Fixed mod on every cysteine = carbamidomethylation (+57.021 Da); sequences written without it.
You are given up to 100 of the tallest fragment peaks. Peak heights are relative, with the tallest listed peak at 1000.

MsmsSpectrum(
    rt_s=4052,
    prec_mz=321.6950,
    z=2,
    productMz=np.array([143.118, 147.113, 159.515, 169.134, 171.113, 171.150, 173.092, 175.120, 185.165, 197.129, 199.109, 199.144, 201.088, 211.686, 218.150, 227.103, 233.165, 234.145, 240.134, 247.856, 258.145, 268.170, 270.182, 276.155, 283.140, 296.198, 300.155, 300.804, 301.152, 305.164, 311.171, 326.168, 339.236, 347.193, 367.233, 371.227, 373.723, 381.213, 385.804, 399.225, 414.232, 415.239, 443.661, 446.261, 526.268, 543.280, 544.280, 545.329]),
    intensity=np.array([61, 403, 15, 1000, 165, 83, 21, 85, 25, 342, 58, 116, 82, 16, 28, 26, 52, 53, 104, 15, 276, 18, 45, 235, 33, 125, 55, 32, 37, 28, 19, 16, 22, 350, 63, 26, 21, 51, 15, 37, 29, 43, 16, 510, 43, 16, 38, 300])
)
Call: GLPVSLG 0.45 or GIPVSLG 0.10
The sequence fits with Ile and with Leu.
Measured neutral mass: 641.375 Da
Fragment annotation under the best match: 143.118 a2; 171.113 b2; 258.145 y3-H2O; 268.170 b3; 276.155 y3; 367.233 b4

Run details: The biological material was derived from Rattus norvegicus. The sample: strain: Sprague-Dawley; material: liver; treatment: none (standard diet alone); dose: 0 mg/kg body weight; medium: standard diet; time: 12 weeks. Protein cleavage by trypsin. Instrument and fragmentation method: Q Exactive, HCD.